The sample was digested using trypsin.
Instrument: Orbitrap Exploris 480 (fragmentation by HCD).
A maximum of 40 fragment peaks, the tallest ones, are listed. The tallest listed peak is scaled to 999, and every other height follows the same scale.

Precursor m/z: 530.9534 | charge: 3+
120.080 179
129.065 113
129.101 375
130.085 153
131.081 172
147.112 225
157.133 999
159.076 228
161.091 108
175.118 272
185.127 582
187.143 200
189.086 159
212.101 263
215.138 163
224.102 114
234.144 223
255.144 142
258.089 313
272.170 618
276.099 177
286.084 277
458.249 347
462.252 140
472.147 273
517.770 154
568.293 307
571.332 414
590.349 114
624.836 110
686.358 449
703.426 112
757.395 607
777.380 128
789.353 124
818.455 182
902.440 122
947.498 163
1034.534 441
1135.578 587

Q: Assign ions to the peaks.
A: y1 +K = 147.112, y2 +S = 234.144, y4 +DI = 462.252, y5 +K = 590.349, y6 +L = 703.426, y7 +D = 818.455, y8 +E = 947.498, y9 +S = 1034.534, y9²⁺ = 517.770, y10 +T = 1135.578, y10²⁺ = 568.293, y11²⁺ +I = 624.836, b2 +LA = 185.127, y1-H2O = 129.101, y1-NH3 = 130.085, a2 = 157.133, internal AS-CO = 131.081, internal AS = 159.076, internal TS-CO = 161.091, internal IT-CO = 187.143, internal TS = 189.086, internal IT = 215.138

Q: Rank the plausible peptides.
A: LASAITSEDLKDISK
Confidence: 0.99

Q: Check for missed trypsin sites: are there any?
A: Count: 1. Location: after K11.

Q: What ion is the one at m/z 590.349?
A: m/z 590.349, ion y5, the last 5 residues (KDISK), charge 1+.

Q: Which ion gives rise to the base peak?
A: The annotation at m/z 157.133 is a2, which stands for the first 2 residues (LA), charge 1+, minus CO.